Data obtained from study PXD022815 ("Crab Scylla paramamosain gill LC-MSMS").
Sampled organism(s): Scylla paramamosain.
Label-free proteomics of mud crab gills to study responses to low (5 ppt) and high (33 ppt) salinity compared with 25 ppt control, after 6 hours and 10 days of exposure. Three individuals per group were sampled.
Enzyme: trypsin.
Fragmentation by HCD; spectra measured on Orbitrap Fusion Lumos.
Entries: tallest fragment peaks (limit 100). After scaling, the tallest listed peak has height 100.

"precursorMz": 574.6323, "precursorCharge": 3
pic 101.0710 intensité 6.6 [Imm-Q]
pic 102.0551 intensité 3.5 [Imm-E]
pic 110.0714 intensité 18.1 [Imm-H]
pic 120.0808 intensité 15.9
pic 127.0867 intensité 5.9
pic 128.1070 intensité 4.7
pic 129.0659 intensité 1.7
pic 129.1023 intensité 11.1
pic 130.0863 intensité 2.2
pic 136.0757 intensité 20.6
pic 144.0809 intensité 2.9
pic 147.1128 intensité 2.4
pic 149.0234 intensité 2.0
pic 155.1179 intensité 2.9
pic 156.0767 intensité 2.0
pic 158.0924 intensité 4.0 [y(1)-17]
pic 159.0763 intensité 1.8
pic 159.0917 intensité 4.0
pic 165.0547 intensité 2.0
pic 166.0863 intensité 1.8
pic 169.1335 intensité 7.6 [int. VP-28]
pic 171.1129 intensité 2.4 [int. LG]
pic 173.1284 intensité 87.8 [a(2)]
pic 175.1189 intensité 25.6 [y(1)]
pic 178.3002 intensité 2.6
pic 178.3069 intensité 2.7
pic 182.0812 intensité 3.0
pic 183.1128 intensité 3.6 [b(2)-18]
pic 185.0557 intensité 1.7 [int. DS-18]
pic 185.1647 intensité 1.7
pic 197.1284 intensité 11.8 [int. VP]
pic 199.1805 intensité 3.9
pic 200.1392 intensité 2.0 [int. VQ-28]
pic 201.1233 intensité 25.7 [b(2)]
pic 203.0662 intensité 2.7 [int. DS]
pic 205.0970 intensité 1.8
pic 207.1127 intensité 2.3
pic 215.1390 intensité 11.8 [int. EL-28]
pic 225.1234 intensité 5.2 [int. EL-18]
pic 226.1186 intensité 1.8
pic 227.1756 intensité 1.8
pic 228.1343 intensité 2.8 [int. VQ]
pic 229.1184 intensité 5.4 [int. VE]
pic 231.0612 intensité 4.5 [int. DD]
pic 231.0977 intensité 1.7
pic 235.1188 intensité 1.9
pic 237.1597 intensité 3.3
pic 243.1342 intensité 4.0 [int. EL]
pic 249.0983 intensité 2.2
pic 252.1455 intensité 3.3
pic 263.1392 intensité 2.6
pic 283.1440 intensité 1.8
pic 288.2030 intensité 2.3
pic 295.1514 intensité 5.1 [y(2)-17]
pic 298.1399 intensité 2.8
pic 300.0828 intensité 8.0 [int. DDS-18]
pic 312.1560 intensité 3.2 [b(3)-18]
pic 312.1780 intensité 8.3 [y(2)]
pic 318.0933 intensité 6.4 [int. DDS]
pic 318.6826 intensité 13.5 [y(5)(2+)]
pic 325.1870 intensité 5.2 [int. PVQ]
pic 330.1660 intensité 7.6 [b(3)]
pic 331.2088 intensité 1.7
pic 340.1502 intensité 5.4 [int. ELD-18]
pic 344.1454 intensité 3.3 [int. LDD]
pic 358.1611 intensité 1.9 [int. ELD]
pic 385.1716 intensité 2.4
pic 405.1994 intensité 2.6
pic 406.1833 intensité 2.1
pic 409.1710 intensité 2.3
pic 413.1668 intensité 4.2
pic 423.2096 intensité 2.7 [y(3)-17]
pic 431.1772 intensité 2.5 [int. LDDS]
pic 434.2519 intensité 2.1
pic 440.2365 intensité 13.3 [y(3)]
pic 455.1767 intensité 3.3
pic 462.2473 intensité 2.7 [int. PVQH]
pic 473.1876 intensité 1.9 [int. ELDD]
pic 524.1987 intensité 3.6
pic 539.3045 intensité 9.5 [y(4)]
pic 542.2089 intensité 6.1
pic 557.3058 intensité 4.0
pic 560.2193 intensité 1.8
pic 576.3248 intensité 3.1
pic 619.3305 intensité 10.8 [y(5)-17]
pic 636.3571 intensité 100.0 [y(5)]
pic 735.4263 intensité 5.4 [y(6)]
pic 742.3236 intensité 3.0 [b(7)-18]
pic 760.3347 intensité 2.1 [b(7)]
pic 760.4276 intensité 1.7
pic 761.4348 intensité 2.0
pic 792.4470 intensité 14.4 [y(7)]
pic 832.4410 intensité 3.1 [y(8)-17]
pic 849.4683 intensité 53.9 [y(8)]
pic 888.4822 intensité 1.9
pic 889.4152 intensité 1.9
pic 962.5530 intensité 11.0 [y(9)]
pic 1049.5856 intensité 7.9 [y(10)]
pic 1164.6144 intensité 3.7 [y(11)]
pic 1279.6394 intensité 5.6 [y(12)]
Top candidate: TVELDDSLGGVPVQHR
Match probability: 0.99
Alternative assignments: none
Modifications: none; Elemental formula: C73H120N22O26; Calculated mass: 1720.8744 Da; Precursor mass error: +0.4 ppm; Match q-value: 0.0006; Measured neutral mass: 1720.875 Da; Stretches of unproven order: T1-V2